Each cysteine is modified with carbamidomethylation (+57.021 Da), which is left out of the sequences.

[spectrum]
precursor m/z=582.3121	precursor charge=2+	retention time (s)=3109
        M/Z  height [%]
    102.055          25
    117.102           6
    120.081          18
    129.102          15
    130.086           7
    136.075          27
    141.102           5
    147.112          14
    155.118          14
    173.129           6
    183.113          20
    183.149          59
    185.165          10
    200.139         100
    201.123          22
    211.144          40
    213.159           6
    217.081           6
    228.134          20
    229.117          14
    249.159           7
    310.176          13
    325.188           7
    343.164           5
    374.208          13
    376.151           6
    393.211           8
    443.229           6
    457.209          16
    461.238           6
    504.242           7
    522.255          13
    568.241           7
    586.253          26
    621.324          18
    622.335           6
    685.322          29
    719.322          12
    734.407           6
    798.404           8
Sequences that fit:
- VCDLIMTAIK	low
Annotation: y1-H2O = 129.102, y1 = 147.112, y1-NH3 = 130.086

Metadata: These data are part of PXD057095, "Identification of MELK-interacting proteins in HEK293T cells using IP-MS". Derived from Homo sapiens. Recorded for this sample: strain: HEK293T; material: cell lysate; extract: anti-FLAG immunoprecipitate, 3×FLAG peptide eluate; time: 48 h after transfection. The protease used was trypsin. For these measurements the instrument was Q Exactive HF and fragmentation was done by HCD.